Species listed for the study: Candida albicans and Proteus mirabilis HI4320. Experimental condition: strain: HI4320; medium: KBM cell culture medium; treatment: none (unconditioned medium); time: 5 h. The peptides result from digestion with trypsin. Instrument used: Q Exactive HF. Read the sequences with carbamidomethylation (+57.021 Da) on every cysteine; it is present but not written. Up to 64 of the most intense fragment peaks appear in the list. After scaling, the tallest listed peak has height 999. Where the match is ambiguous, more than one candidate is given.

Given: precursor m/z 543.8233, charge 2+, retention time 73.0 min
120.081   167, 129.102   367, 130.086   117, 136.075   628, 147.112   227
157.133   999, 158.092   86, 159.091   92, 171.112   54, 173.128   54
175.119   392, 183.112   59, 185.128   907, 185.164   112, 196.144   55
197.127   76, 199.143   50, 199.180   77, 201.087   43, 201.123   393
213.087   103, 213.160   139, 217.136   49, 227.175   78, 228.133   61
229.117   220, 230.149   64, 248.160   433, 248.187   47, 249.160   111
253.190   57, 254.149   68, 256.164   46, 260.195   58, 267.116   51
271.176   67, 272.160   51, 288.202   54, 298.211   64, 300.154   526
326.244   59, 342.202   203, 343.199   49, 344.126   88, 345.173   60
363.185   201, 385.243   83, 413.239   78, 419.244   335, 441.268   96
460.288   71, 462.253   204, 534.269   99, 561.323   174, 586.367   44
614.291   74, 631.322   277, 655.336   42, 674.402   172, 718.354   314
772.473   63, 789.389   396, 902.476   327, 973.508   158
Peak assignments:
129.10	y1-H2O
130.09	y1-NH3
147.11	y1
157.13	a2
185.13	b2
230.15	y2-H2O
248.16	y2
272.16	a3
300.15	b3
326.24	int(IIV)
342.20	int(DII)
345.17	y3-H2O
363.19	y3
385.24	y7-H2O++
413.24	b4
441.27	int(DIIV)
462.25	y4
561.32	y5
674.40	y6
Putative peptide: LADIIVVDTK
Reliability: 99%
Competing matches: none found
Molecular formula: C49H87N11O16
Theoretical neutral mass: 1085.6332 Da
Precursor mass error: -1.1 ppm
Backbone bonds with an ion: 8 of 9
From protein: Probable amidohydrolase (PMI1259, B4F2U7)
Protein positions: 387-396
Likely interfering peptide: IALASPDMIR, 2+, precursor 543.80. Ions: y1 175.12, y2 288.20, b3 298.21, y3 419.24, y4 534.27, y5 631.32, y6 718.35, y7 789.39, y8 902.48, y9 973.51